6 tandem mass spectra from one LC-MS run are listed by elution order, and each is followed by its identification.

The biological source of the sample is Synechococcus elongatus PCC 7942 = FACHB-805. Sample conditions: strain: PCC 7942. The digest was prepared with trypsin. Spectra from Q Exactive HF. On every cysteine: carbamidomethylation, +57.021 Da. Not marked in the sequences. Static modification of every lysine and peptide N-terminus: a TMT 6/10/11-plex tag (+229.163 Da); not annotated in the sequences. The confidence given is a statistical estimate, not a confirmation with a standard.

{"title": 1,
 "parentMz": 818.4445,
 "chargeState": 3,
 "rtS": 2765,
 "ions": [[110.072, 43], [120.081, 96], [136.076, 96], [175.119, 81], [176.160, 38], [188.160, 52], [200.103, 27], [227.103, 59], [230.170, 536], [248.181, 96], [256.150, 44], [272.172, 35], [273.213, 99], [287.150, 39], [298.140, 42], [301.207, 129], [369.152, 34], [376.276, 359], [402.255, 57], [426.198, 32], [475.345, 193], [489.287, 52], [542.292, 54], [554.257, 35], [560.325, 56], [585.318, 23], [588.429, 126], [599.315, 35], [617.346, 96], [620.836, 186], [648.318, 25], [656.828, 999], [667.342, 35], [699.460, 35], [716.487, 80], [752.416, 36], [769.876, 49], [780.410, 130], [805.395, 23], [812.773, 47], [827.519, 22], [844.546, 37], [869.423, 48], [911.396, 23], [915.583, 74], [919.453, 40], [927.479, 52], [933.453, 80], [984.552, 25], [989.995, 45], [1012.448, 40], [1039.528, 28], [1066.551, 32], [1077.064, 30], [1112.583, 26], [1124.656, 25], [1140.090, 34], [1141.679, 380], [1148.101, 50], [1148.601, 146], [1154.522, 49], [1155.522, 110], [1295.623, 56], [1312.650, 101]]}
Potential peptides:
1. ATSAGYFRNDPEAQQLVK, probability 0.99
Theoretical neutral mass: 2452.3116 Da | From protein: Phycobiliprotein ApcE (apcE, P28035)
Assigned peaks: y1 at 376.276, y2 at 475.345, y3 at 588.429, y4 at 716.487, y5 at 844.546, y6 at 915.583, y8 at 1141.679, y17(2+) at 1077.064, b1 at 301.207, b2 at 402.255, b3 at 489.287, b4 at 560.325, b5 at 617.346, b6 at 780.410, b7 at 927.479, b8(2+) at 542.292, b9(2+) at 599.315, b10 at 1312.650, b10(2+) at 656.828, b12(2+) at 769.876, b13(2+) at 805.395, b14(2+) at 869.423, b15(2+) at 933.453, b16(2+) at 989.995, b17(2+) at 1039.528, y4-NH3 at 699.460, y5-NH3 at 827.519, y8-NH3 at 1124.656, b8-NH3 at 1066.551, b10-NH3 at 1295.623, b10-NH3(2+) at 648.318, a1 at 273.213, a6 at 752.416, precursor-NH3(3+) at 812.773, internal-AQ at 200.103, internal-PE at 227.103, internal-PEA at 298.140, internal-PEAQ at 426.198, internal-PEAQQ at 554.257, internal-PEAQQL at 667.342, F immonium at 120.081, Y immonium at 136.076, intact tag at 230.170

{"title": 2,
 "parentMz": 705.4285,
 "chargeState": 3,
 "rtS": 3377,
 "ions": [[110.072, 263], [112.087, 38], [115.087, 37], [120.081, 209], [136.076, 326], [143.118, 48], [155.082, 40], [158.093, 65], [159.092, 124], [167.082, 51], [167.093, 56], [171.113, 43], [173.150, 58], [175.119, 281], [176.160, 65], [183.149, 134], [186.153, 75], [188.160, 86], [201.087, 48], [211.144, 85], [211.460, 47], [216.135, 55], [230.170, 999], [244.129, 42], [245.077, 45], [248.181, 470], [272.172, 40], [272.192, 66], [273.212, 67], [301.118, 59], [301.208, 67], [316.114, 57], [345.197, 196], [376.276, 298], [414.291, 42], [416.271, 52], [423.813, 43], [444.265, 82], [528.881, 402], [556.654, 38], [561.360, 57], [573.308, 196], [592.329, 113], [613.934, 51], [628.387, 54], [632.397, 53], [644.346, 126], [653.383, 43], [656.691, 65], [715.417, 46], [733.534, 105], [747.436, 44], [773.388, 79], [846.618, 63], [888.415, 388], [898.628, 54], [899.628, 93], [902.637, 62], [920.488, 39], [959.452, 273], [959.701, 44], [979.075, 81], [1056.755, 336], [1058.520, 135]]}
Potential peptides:
1. DVEAEDAVPLIKK, probability 0.99
Theoretical neutral mass: 2113.2603 Da | From protein: PBS lyase HEAT-like repeat (Synpcc7942_1721, Q31MG8)
Assigned peaks: y1 at 376.276, y2 at 733.534, y3 at 846.618, y3(2+) at 423.813, y4 at 959.701, y5 at 1056.755, y5(2+) at 528.881, y7(2+) at 613.934, b1 at 345.197, b2 at 444.265, b3 at 573.308, b4 at 644.346, b5 at 773.388, b6 at 888.415, b7 at 959.452, b8 at 1058.520, a2 at 416.271, internal-AED at 316.114, intact tag at 230.170

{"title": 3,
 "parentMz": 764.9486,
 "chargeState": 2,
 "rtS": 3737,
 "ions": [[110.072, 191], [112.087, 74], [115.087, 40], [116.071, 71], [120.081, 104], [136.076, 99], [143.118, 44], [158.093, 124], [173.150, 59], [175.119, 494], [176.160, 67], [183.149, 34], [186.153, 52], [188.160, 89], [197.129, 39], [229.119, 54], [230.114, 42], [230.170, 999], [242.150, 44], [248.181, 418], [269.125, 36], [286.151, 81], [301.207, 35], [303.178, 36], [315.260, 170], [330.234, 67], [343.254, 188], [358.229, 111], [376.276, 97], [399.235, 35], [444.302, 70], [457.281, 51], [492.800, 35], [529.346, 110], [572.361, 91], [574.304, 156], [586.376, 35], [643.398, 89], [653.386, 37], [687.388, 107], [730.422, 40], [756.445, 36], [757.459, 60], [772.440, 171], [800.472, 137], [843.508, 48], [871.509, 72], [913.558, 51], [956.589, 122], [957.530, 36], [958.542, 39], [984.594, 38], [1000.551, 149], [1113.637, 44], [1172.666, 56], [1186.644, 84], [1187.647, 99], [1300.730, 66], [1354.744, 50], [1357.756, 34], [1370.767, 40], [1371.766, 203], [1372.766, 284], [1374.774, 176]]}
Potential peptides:
1. LTQAEVELLQR, probability 0.99
Theoretical neutral mass: 1527.8823 Da
Assigned peaks: y1 at 175.119, y2 at 303.178, y4 at 529.346, y6 at 757.459, y8 at 957.530, y10 at 1186.644, b1 at 343.254, b2 at 444.302, b3 at 572.361, b4 at 643.398, b5 at 772.440, b6 at 871.509, b7 at 1000.551, b8 at 1113.637, y1-NH3 at 158.093, y2-NH3 at 286.151, y3-NH3 at 399.235, a1 at 315.260, R-NH3 immonium at 112.087, intact tag at 230.170, y10 M+1 at 1187.647

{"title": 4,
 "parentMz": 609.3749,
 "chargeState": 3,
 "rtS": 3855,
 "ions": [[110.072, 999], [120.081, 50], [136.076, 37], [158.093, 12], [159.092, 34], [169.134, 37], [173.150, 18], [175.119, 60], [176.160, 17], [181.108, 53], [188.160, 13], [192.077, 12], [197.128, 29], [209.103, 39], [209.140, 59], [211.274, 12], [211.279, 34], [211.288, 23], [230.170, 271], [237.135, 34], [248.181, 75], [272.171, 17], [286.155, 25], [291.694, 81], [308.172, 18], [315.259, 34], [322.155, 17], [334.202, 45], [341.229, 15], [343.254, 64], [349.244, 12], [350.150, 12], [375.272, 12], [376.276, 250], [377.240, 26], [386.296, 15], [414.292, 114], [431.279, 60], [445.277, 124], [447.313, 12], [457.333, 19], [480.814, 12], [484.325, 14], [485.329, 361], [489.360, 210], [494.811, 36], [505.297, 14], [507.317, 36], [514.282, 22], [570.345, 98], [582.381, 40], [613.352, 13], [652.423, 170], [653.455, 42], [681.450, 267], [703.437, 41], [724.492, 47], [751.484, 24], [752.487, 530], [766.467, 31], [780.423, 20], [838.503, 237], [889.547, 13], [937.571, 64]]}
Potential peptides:
1. LAAPVAHVWYLK, probability 0.99
Theoretical neutral mass: 1825.1020 Da
Assigned peaks: y1 at 376.276, y2 at 489.360, y3 at 652.423, y4 at 838.503, y5 at 937.571, b1 at 343.254, b2 at 414.292, b3 at 485.329, b4 at 582.381, b5 at 681.450, b6 at 752.487, b7 at 889.547, b7(2+) at 445.277, b8(2+) at 494.811, a1 at 315.259, a2 at 386.296, a3 at 457.333, a5 at 653.455, a6 at 724.492, internal-PV-CO at 169.134, internal-AH-CO at 181.108, internal-PV at 197.128, internal-AH at 209.103, internal-HV-CO at 209.140, internal-HV at 237.135, internal-VW at 286.155, internal-VAH at 308.172, internal-WY-CO at 322.155, internal-WY at 350.150, H immonium at 110.072, Y immonium at 136.076, W immonium at 159.092, intact tag at 230.170

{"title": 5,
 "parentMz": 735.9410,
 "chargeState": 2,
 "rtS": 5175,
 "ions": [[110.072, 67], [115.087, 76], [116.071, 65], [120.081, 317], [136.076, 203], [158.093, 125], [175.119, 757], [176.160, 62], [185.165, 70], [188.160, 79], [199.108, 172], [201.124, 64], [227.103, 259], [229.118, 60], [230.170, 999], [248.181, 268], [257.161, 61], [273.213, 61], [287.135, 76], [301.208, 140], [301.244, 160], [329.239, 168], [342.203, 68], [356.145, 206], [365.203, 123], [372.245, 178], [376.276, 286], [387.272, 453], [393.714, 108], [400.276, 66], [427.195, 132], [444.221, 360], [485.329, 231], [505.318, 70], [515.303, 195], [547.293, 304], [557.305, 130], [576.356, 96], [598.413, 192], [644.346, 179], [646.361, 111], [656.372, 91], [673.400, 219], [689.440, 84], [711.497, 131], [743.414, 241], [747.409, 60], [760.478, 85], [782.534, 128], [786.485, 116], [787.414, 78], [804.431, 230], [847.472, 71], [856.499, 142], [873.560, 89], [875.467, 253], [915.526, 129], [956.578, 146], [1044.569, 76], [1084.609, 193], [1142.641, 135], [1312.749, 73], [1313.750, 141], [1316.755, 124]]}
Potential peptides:
1. VADEVLLDLVR, probability 0.99
Theoretical neutral mass: 1469.8656 Da
Assigned peaks: y1 at 175.119, y3 at 387.272, y8 at 956.578, y10 at 1142.641, b1 at 329.239, b2 at 400.276, b3 at 515.303, b4 at 644.346, b5 at 743.414, b6 at 856.499, b8 at 1084.609, y1-NH3 at 158.093, y2-NH3 at 257.161, a1 at 301.244, internal-EVL at 342.203, intact tag at 230.170
Another precursor seems to contribute: TTDVTGAISDFTADDGSAAEMVIPGDR (4+), giving y4 at 444.221, b3 at 547.293, y5 at 557.305, b4 at 646.361, y6 at 656.372, b5 at 747.409, y7 at 787.414, b6 at 804.431, b7 at 875.467

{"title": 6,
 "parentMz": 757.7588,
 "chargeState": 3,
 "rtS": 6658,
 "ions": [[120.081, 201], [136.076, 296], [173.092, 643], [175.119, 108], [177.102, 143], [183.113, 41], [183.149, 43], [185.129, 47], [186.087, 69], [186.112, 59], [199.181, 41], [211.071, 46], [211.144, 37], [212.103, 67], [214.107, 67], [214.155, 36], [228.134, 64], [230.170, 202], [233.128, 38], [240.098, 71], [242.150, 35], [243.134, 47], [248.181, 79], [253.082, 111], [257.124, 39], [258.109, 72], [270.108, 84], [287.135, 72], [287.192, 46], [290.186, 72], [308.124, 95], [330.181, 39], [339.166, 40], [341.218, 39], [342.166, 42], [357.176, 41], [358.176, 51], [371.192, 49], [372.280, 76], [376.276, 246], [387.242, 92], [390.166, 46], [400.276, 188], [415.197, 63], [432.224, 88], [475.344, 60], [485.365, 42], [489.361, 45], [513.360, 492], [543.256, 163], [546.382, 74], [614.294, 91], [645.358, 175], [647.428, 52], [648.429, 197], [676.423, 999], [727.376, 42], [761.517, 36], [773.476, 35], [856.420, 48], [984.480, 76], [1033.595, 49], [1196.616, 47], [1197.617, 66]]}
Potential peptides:
1. GILYPPYGQALEQVLINPG, probability 0.90
Theoretical neutral mass: 2270.2514 Da | From protein: Methylthioribose-1-phosphate isomerase (mtnA, Q31LP7)
Assigned peaks: y2 at 173.092, y3 at 287.135, b1 at 287.192, b2 at 400.276, b3 at 513.360, b4 at 676.423, b5 at 773.476, b7 at 1033.595, y3-NH3 at 270.108, a2 at 372.280, a3 at 485.365, a4 at 648.429, internal-AL at 185.129, internal-GQ at 186.087, internal-NP at 212.103, internal-QV at 228.134, internal-EQ-H2O at 240.098, internal-LE at 243.134, internal-GQA at 257.124, internal-EQ at 258.109, internal-EQV-H2O at 339.166, internal-QVL at 341.218, internal-EQV at 357.176, internal-YPP at 358.176, internal-LEQ at 371.192, internal-PPYG at 415.197, internal-PPYGQ at 543.256, internal-PPYGQA at 614.294, Y immonium at 136.076, intact tag at 230.170